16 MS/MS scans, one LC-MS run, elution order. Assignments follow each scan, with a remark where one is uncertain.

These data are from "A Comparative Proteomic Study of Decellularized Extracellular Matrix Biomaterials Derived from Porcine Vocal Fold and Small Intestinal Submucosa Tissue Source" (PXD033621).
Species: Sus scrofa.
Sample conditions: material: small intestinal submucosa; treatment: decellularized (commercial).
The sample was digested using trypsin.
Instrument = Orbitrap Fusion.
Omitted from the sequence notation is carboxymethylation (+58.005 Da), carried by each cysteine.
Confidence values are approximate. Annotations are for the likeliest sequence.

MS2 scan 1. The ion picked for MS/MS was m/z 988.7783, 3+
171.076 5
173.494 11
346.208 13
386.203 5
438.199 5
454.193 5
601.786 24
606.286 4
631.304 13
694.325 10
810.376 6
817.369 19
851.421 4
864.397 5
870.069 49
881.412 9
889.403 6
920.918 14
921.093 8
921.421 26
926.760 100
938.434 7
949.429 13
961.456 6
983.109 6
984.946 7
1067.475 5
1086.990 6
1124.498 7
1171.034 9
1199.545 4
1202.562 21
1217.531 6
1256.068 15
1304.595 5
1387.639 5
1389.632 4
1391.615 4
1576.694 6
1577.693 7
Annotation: nothing assigned
Best match: not identified

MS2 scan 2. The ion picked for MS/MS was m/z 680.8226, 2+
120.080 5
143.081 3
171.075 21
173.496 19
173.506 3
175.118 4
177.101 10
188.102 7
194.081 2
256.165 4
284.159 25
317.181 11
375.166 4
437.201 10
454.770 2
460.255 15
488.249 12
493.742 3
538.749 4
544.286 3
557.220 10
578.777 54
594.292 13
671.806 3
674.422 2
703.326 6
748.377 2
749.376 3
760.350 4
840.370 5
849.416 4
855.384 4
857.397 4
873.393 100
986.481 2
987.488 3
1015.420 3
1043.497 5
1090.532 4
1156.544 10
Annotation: nothing assigned
Best match: no reliable match

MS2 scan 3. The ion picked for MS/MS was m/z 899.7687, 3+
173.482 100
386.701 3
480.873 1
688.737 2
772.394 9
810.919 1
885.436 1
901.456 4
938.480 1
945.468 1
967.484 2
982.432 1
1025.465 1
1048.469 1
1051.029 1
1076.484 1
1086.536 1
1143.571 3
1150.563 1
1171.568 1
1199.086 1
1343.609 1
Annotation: nothing assigned
Best match: no reliable match

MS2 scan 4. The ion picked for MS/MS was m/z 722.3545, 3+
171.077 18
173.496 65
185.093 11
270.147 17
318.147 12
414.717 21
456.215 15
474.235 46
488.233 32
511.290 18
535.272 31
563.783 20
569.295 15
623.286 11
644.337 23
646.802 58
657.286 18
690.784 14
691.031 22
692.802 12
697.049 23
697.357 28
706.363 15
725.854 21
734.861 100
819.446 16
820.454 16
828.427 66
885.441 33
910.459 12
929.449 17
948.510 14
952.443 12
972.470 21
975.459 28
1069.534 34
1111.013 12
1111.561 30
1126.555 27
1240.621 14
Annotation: nothing assigned
Best match: none found

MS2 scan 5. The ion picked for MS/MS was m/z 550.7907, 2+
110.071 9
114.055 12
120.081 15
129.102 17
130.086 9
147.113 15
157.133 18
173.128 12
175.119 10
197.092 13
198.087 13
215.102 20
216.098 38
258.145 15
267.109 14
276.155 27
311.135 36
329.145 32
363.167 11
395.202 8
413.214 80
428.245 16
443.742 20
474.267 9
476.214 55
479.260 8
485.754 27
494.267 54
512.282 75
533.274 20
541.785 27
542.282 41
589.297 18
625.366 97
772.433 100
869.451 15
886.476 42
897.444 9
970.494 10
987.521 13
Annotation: 110.071 [immonium H], 114.055 [b1+], 120.081 [immonium F], 129.102 [y1-H2O+], 130.086 [y1-NH3+], 147.113 [y1+], 197.092 [b2-H2O+], 198.087 [TN-H2O internal], 215.102 [b2+], 216.098 [TN internal], 258.145 [y2-H2O+], 267.109 [HE internal], 276.155 [y2+], 311.135 [b3-H2O+], 329.145 [b3+], 363.167 [TNF internal], 395.202 [y3-H2O+], 413.214 [y3+], 443.742 [y7++], 474.267 [NFLV internal], 476.214 [b4+], 479.260 [LVHE internal], 485.754 [y8-NH3++], 494.267 [y8++], 512.282 [y4+], 541.785 [prec-H2O++], 542.282 [prec-NH3++], 589.297 [b5+], 625.366 [y5+], 772.433 [y6+], 869.451 [y7-NH3+], 886.476 [y7+], 970.494 [y8-NH3+], 987.521 [y8+]
Best match: (+42.01)-ATNFLVHEK 0.99
Monoisotopic mass: 1099.5662 Da

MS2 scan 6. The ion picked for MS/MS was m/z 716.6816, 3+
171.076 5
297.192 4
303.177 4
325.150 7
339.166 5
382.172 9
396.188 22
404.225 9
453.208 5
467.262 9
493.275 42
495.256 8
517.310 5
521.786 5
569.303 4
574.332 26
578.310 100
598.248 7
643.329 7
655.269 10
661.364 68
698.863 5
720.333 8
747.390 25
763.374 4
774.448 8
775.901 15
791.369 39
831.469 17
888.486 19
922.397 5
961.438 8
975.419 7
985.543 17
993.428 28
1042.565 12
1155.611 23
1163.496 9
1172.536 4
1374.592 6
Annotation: nothing assigned
Best match: no peptide assigned

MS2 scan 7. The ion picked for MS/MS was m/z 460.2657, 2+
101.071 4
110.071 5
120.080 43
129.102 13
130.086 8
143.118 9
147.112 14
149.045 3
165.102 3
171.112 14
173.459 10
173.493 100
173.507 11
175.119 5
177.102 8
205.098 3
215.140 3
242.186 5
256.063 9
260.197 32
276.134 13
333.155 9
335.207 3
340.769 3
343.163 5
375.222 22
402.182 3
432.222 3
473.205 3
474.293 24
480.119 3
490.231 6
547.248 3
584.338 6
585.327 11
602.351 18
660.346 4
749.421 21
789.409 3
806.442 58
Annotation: nothing assigned
Best match: unassigned

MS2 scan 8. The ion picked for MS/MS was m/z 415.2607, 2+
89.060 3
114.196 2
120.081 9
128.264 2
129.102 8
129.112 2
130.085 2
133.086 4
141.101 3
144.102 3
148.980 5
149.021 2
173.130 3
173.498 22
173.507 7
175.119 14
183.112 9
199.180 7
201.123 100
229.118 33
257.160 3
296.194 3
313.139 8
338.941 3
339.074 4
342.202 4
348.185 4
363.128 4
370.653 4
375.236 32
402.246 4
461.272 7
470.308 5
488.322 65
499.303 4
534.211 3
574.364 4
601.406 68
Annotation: 129.112 [immonium R], 175.119 [y1+], 201.123 [a2+], 229.118 [b2+], 257.160 [y2-NH3+], 342.202 [b3+], 375.236 [y3+], 470.308 [y4-H2O+], 488.322 [y4+], 601.406 [y5+]
Best match: DLLLTVR 0.80

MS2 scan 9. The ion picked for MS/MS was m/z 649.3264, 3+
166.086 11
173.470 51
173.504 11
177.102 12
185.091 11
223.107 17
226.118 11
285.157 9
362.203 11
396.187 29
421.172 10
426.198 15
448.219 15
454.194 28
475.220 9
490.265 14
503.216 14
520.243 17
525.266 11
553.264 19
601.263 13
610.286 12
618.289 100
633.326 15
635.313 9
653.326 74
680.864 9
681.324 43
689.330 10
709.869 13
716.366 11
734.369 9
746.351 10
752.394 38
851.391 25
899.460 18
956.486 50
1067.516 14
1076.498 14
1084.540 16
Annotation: 362.203 [y4+], 421.172 [b3+], 448.219 [VYQG internal], 490.265 [y5+], 503.216 [b4-NH3+], 520.243 [b4+], 633.326 [b5+], 635.313 [y6-H2O+], 653.326 [y6+], 716.366 [b6-H2O+], 734.369 [b6+], 752.394 [y7+], 899.460 [y8+], 956.486 [y9+], 1067.516 [y10-NH3+], 1084.540 [y10+]
Best match: QEYVLTQQGFVYQGSAK 0.99
Monoisotopic mass: 1944.9581 Da

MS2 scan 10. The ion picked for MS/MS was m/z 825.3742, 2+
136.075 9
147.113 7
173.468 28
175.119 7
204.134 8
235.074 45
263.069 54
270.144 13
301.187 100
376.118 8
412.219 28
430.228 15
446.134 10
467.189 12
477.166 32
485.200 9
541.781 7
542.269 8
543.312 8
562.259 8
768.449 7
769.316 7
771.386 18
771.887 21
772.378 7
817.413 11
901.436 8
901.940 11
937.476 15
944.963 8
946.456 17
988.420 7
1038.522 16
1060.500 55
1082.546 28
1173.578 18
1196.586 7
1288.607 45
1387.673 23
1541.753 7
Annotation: 147.113 [y1+], 204.134 [y2+], 235.074 [a2+], 263.069 [b2+], 301.187 [y3+], 376.118 [CVD internal], 412.219 [y4-H2O+], 430.228 [y4+], 477.166 [b4+], 543.312 [y5+], 817.413 [y7+], 946.456 [y8+], 1060.500 [y9+], 1173.578 [y10+], 1288.607 [y11+], 1387.673 [y12+]
Best match: TCVDINECLLEPGK 0.99
Monoisotopic mass: 1648.7324 Da

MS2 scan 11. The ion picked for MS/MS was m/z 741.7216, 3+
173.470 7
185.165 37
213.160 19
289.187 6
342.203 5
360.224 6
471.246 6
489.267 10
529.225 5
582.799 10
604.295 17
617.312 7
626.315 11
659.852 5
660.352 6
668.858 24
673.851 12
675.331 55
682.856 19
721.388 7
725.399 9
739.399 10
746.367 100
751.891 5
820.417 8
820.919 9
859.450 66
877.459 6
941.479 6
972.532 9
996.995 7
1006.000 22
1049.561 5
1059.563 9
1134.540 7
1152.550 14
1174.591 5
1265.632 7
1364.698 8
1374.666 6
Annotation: 185.165 [a2+], 213.160 [b2+], 289.187 [y3+], 342.203 [b3+], 360.224 [y4+], 471.246 [b4+], 489.267 [y5+], 582.799 [b10++], 604.295 [y6+], 617.312 [b11-H2O++], 626.315 [b11++], 673.851 [b12-H2O++], 675.331 [y7+], 682.856 [b12++], 721.388 [b6+], 739.399 [b13++], 746.367 [y8+], 751.891 [y15++], 820.417 [y16++], 820.919 [y16++ isotope], 859.450 [y9+], 941.479 [y18++], 972.532 [y10+], 996.995 [y19-H2O++], 1006.000 [y19++], 1049.561 [b9+], 1059.563 [y11+], 1174.591 [y12+], 1364.698 [b12+], 1374.666 [y14+]
Best match: VLEELHKAEDSLLAADEAAAK 0.99
Monoisotopic mass: 2222.1430 Da; Protein's organism: Sus scrofa

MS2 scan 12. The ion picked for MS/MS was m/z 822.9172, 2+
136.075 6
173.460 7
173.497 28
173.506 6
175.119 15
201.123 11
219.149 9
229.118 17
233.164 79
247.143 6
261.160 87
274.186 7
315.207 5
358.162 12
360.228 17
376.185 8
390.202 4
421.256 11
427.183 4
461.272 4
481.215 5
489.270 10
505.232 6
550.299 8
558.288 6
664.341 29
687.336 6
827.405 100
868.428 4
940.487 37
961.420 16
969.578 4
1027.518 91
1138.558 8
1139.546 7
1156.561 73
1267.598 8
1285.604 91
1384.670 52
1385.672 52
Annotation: 136.075 [immonium Y], 175.119 [y1+], 201.123 [SI internal], 219.149 [FV-CO internal], 229.118 [VE internal], 233.164 [a2+], 247.143 [FV internal], 261.160 [b2+], 274.186 [y2+], 358.162 [VEE internal], 360.228 [b3+], 376.185 [FVE internal], 421.256 [y3+], 461.272 [a4+], 489.270 [b4+], 505.232 [FVEE internal], 550.299 [y4+], 664.341 [y5+], 687.336 [b6-H2O+], 827.405 [y6+], 940.487 [y7+], 1027.518 [y8+], 1138.558 [y9-H2O+], 1139.546 [y9-NH3+], 1156.561 [y9+], 1267.598 [y10-H2O+], 1285.604 [y10+], 1384.670 [y11+], 1385.672 [y11+ isotope]
Best match: LFVEESIYNEFVR 0.99
Monoisotopic mass: 1643.8195 Da

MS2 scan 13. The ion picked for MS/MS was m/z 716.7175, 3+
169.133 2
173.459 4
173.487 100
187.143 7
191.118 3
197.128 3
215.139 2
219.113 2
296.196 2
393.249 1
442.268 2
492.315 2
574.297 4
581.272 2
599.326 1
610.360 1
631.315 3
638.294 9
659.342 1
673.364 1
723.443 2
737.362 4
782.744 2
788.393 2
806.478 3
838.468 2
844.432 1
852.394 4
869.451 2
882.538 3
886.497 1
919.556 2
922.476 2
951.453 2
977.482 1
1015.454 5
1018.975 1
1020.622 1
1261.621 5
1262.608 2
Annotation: 187.143 [a2+], 197.128 [b2-H2O+], 215.139 [b2+], 296.196 [VPV internal], 393.249 [b4-H2O+], 574.297 [y6-CH4SO+], 581.272 [y5+], 610.360 [PVVSLN internal], 638.294 [y6+], 673.364 [y7-CH4SO+], 737.362 [y7+], 788.393 [y8-CH4SO+], 852.394 [y8+], 869.451 [y16++], 951.453 [y9-CH4SO+], 1015.454 [y9+], 1020.622 [b10+]
Best match: TLPVPVVSLNIYDVGSTAM(+15.99)R 0.90
Monoisotopic mass: 2147.1296 Da

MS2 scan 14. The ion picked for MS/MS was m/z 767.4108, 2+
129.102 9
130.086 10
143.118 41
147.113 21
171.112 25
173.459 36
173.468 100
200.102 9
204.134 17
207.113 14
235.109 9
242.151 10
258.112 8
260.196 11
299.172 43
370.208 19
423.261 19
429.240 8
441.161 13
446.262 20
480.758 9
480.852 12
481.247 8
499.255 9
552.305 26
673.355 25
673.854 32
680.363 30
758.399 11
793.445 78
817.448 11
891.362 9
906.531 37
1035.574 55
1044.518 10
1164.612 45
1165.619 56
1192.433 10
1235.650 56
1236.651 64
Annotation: 129.102 [y1-H2O+], 130.086 [y1-NH3+], 143.118 [a2+], 147.113 [y1+], 171.112 [b2+], 200.102 [QA internal], 242.151 [LQ internal], 260.196 [y2+], 299.172 [b3+], 370.208 [b4+], 423.261 [y3+], 481.247 [b5-H2O+], 499.255 [b5+], 552.305 [y4+], 673.355 [y11-H2O++], 673.854 [y11-H2O++ isotope], 680.363 [y5+], 758.399 [prec-H2O++], 793.445 [y6+], 906.531 [y7+], 1035.574 [y8+], 1164.612 [y9+], 1165.619 [y9+ isotope], 1235.650 [y10+], 1236.651 [y10+ isotope]
Best match: GLQAEEILQEYLK 0.99
Monoisotopic mass: 1532.8086 Da

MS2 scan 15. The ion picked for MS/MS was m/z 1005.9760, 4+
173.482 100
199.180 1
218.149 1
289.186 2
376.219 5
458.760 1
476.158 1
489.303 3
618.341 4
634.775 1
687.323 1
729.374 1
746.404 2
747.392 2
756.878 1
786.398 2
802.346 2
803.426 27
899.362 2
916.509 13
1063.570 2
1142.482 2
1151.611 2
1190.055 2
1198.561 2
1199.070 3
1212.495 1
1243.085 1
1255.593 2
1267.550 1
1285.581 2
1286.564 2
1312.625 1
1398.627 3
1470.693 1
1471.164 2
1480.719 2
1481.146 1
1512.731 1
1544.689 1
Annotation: 199.180 [a2+], 218.149 [y2+], 289.186 [y3+], 376.219 [y4+], 458.760 [y9++], 489.303 [y5+], 618.341 [y6+], 687.323 [b6+], 729.374 [y7-NH3+], 746.404 [y7+], 786.398 [y8-NH3+], 802.346 [b7+], 803.426 [y8+], 899.362 [b8-NH3+], 916.509 [y9+], 1063.570 [y10+], 1190.055 [b22-NH3++], 1198.561 [b22++], 1199.070 [b22++ isotope], 1255.593 [y24++], 1267.550 [b12-H2O+], 1285.581 [b24++], 1398.627 [b13+], 1471.164 [b28-NH3++], 1544.689 [b29-NH3++]
Best match: LIDSEEDNPNTGLLFASEAHEISSGEDSFLGQELSAAK 0.90
Monoisotopic mass: 4019.8760 Da

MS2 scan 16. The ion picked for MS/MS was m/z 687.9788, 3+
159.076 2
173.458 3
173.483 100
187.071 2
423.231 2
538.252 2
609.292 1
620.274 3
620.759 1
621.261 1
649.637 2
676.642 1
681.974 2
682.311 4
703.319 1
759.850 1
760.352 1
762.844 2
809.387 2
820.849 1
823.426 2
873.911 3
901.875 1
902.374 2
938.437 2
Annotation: nothing assigned
Best match: no confident match